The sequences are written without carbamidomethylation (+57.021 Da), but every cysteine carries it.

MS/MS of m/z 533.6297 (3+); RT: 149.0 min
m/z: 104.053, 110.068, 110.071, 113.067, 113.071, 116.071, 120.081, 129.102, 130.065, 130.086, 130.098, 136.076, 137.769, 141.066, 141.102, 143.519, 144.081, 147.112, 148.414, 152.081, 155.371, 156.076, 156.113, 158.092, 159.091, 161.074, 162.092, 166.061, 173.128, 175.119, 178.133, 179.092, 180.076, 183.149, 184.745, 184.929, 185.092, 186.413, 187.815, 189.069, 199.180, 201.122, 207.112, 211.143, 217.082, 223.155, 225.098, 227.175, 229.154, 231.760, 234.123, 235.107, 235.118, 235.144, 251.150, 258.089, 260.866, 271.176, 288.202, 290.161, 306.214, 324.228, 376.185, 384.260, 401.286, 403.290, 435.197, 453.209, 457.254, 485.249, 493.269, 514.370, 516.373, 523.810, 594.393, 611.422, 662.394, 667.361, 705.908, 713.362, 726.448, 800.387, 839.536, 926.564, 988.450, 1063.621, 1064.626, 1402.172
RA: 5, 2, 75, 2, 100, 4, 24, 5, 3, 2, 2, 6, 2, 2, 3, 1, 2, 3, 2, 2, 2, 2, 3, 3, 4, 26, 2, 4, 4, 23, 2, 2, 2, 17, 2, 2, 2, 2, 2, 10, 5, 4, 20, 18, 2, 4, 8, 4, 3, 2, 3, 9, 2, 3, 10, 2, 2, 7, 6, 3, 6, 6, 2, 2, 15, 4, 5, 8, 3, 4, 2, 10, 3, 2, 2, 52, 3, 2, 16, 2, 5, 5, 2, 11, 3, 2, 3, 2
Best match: GMSFLHSLDPLILR
Estimated confidence: very strong
Alternatives: -
Molecular formula: C73H119N19O19S
Calculated monoisotopic mass: 1597.8650 Da
Matched intensity: 66%
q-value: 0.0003
Protein: BMA-PAT-4 (bma-pat-4, A0A0H5S8R0)
Peak labels: 104.053 imm. M; 110.071 imm. H; 120.081 imm. F; 158.092 y(1)-17; 161.074 a(2); 173.128 int SL-28; 175.119 y(1); 183.149 int PL-28; 189.069 b(2); 199.180 int LI-28; 201.122 int SL; 207.112 int SF-28; 211.143 int PL; 223.155 int LH-28; 225.098 int HS; 227.175 int LI; 235.107 int SF; 251.150 int LH; 258.089 b(3)-18; 271.176 y(2)-17; 288.202 y(2); 306.214 y(5)(2+); 324.228 int PLI; 384.260 y(3)-17; 401.286 y(3); 453.209 int HSLD; 485.249 int SFLH; 514.370 y(4); 594.393 y(5)-17; 611.422 y(5); 662.394 y(11)(2+); 705.908 y(12)(2+); 726.448 y(6); 839.536 y(7); 926.564 y(8); 988.450 b(9); 1063.621 y(9); 1064.626 y(9) iso1

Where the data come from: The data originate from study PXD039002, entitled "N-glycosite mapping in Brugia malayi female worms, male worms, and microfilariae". Sample origin: Brugia malayi. Experimental condition: material: microfilariae; time: microfilariae; treatment: PNGase F deglycosylation in 18O water; extract: total tryptic peptides (no enrichment). Peptides were produced with trypsin as the protease. Setup: Q Exactive, HCD.